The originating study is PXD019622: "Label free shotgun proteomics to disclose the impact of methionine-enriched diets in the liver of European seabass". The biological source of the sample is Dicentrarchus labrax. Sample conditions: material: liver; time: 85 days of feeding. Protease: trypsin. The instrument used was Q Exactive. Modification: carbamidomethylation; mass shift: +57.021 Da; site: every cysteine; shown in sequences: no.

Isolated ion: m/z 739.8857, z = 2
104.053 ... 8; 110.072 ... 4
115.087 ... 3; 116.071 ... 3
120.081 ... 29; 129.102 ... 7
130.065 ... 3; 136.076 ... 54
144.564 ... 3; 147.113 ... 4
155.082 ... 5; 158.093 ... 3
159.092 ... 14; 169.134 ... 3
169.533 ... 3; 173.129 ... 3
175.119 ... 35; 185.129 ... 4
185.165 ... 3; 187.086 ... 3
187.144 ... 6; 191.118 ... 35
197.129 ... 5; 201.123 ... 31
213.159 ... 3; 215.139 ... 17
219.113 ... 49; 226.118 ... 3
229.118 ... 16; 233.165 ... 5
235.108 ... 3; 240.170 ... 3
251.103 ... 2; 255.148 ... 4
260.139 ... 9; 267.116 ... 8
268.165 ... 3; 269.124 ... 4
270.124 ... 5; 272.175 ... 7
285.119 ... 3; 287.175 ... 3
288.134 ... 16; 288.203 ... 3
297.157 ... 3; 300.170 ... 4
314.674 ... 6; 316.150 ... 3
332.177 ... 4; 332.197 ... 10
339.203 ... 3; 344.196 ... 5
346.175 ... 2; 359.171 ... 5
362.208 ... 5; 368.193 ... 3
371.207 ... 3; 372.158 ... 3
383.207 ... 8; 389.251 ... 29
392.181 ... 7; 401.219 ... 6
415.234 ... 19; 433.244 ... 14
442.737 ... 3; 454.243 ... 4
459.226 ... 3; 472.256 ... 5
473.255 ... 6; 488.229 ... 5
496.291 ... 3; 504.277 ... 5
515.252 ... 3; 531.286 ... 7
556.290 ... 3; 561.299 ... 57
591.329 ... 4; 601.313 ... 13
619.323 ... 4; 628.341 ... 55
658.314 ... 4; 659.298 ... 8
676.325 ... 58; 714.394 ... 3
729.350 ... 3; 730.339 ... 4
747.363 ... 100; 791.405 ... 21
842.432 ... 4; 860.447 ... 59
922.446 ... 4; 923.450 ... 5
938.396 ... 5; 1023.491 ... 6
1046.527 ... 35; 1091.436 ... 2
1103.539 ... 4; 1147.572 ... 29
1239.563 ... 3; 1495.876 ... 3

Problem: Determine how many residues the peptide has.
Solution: 13 residues in total.

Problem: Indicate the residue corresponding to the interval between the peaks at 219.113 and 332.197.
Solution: Between the peaks lies a gap of 113.084, matching leucine or isoleucine (L/I), for which the residue mass is 113.084.

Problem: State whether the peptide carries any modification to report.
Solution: Yes: deamidation on N8.

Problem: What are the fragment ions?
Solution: imm(F) at 120.081 | y1-NH3 at 158.093 | imm(W) at 159.092 | y1 at 175.119 | int. LA at 185.129 | int. IT-CO at 187.144 | a2 at 191.118 | int. IT-H2O at 197.129 | int. IT at 215.139 | b2 at 219.113 | int. TW-CO at 260.139 | int. TW-H2O at 270.124 | int. WL-CO at 272.175 | int. TW at 288.134 | y2 at 288.203 | int. WL at 300.170 | b3 at 332.197 | int. FIT-H2O at 344.196 | int. FIT at 362.208 | int. WLA at 371.207 | int. ITW-H2O at 383.207 | y3 at 389.251 | int. ITW at 401.219 | b4-H2O at 415.234 | b4 at 433.244 | int. TWLA at 472.256 | y4 at 504.277 | y9-NH3²⁺ at 515.252 | y5 at 561.299 | a5 at 591.329 | b5-H2O at 601.313 | b5 at 619.323 | y6-H2O at 658.314 | y6-NH3 at 659.298 | y6 at 676.325 | b6-H2O at 714.394 | y7-H2O at 729.350 | y7-NH3 at 730.339 | y7 at 747.363 | y8-H2O at 842.432 | y8 at 860.447 | y9 at 1046.527 | y10 at 1147.572

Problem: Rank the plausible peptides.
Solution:
- AFITWLAN(deam)GDTIR, high, 99%

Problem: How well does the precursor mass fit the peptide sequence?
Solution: Calculated m/z: 739.8855; error: +0.2 ppm.

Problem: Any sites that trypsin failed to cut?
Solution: Missed sites: 0.

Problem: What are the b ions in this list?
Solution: b2, b3, b4 and b5.

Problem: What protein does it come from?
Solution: Transducin beta-like protein 2 (A0A8C4F1F4), residues 117 to 129.